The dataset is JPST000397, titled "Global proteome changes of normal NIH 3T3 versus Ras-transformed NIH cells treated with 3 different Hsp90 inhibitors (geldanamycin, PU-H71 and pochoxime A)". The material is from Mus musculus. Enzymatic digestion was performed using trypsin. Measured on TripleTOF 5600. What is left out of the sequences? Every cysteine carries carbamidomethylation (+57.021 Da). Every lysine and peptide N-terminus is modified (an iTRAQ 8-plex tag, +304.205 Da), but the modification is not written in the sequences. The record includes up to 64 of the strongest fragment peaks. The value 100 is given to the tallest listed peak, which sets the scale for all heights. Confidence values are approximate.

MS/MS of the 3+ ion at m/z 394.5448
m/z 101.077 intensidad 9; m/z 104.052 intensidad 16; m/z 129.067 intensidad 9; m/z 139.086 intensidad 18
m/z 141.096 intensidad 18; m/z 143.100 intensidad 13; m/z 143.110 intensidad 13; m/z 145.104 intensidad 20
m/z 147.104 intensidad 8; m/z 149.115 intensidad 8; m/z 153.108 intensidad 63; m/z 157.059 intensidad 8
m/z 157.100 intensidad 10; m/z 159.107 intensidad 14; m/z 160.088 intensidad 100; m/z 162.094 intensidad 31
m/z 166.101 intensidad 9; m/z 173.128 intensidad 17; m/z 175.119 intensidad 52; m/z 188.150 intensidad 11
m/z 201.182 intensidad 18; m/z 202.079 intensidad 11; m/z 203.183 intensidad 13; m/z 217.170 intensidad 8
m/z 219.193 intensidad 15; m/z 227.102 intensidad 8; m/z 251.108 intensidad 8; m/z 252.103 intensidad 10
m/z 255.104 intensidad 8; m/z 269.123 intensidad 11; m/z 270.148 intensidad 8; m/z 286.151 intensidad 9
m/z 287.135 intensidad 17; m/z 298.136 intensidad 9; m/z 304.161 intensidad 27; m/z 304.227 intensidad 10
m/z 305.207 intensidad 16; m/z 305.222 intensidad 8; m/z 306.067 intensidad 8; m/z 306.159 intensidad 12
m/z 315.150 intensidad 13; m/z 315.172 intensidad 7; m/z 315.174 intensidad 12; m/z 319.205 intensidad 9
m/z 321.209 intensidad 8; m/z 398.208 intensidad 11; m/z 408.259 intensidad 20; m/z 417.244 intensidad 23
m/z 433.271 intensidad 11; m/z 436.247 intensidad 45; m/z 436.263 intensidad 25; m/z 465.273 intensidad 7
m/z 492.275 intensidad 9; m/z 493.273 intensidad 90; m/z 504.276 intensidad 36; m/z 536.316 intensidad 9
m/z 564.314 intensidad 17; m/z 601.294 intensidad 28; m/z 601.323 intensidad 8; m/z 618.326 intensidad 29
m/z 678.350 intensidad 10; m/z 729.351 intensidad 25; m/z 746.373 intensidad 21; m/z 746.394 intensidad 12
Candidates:
1. MGANSLER - secure, 99%
Modifications: only the fixed ones
Formula: C41[13C]7H84N15[15N]O16S
Mass error: -4.3 ppm
Bond coverage: 7 of 7
Taxon: Mus musculus
Observed mass: 1180.613 Da
Residues whose order the peaks leave open: none
What each peak is: 104.052: Imm-M; 129.067: internal GA; 175.119: y1; 202.079: internal NS; 286.151: y2-H2O; 287.135: y2-NH3; 304.161: y2; 408.259: a1; 417.244: y3; 436.247: b1; 465.273: a2; 493.273: b2; 504.276: y4; 536.316: a3; 564.314: b3; 601.294: y5-NH3; 618.326: y5; 678.350: b4; 729.351: y7-NH3; 746.373: y7